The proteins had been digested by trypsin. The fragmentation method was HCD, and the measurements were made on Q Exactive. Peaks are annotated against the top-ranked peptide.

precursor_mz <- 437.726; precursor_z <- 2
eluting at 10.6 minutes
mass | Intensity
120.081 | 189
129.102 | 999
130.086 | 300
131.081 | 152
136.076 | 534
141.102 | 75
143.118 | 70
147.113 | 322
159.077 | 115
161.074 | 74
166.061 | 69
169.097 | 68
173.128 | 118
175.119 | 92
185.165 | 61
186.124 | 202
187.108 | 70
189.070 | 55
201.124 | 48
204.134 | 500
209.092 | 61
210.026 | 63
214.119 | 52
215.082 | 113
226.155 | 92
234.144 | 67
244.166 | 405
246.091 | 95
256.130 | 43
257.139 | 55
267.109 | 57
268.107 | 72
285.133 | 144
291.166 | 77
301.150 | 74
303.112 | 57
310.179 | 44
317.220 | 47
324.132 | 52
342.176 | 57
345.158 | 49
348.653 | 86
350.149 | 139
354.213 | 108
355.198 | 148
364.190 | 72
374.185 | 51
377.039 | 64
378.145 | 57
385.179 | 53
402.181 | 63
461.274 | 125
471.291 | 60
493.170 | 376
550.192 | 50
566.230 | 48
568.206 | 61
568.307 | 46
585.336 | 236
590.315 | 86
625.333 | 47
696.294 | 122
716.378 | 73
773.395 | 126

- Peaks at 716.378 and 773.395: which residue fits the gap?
  Here the gap is 57.017, a match for glycine (G) with its residue mass of 57.021.

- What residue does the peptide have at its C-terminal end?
  K, lysine.

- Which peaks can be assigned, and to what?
  147.113 [y_1 +K] | 244.166 [y_2 +P] | 471.291 [y_4 +VQ] | 585.336 [y_5 +N] | 716.378 [y_6 +M] | 773.395 [y_7 +G] | 159.077 [b_2 +TG] | 129.102 [y_1-18] | 130.086 [y_1-17] | 226.155 [y_2-18] | 354.213 [y_3-18] | 355.198 [y_3-17] | 568.307 [y_5-17] | 131.081 [a_2] | 303.112 [GMN internal] | 342.176 [NVQ internal] | 345.158 [MNV internal] | 402.181 [GMNV internal]

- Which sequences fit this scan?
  {"TGMNVQPK": "high, 99%"}

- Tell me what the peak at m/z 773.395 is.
  At m/z 773.395 the ion is y_7, which denotes the last 7 residues (GMNVQPK), charge 1+.

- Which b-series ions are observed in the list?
  b2.

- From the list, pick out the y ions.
  y1, y2, y4, y5, y6 and y7.

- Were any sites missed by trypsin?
  No site was missed.